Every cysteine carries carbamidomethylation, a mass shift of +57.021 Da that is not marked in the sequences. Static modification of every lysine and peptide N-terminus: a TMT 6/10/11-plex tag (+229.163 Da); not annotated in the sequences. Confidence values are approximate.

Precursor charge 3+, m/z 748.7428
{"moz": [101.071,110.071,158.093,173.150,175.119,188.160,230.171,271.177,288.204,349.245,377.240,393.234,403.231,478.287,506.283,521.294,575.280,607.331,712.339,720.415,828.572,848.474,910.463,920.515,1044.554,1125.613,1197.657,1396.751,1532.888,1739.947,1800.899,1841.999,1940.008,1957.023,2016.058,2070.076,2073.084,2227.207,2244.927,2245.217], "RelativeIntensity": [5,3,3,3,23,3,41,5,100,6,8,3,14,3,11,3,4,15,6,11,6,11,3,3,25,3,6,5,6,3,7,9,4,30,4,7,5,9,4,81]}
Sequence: FETLQAQAGKHGDDLR - 0.99
PTMs: only the fixed ones
Chemical formula: C92[13C]8H160N26[15N]2O30
Cleavages seen: 11 of 15
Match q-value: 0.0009
Source protein: Keratin, type II cytoskeletal 7 (KRT7, P08729)
Location: 287-302
Measured neutral mass: 2243.207 Da
Stretches of unproven order: A6-Q7, A8-K10, G12-D13
Labelled peaks: 175.119 y1, 288.204 y2, 403.231 y3, 575.280 y5, 712.339 y6, 1197.657 y9, 1396.751 y11, 377.240 b1, 506.283 b2, 607.331 b3, 720.415 b4, 848.474 b5, 1532.888 b10, 1841.999 b13, 1957.023 b14, 158.093 y1-NH3, 271.177 y2-NH3, 1940.008 b14-NH3, 349.245 a1, 478.287 a2, 101.071 imm(Q), 110.071 imm(H), 230.171 tag ion

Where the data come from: organism=Homo sapiens. Experimental condition: strain: iPSC line with NKX2-1 GFP and SFTPC tdTomato reporters; material: iPSC-derived alveolar epithelial type 2 cells; genotype: doxycycline-inducible KRAS G12D in AAVS1; extract: whole proteome; tmt mix: doxycycline vs vehicle. Digested with trypsin. The mass spectrometer was Q Exactive HF-X. The peak lists were processed by MaxQuant, which moves fragments of known charge to their 1+ m/z.